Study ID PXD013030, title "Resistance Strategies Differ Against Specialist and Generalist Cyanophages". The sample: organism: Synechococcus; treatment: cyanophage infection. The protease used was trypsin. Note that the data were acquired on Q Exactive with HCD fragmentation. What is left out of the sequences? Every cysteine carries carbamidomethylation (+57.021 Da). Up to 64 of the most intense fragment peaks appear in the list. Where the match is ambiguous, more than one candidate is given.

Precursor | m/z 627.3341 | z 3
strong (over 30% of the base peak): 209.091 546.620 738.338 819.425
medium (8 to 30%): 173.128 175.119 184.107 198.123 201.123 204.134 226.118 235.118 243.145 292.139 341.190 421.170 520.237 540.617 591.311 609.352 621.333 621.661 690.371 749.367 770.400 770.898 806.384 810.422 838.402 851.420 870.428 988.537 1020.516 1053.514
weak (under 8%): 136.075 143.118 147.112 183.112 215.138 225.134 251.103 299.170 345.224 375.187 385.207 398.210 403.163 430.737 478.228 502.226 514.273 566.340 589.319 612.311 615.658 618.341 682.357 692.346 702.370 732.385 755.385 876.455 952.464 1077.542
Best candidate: no reliable match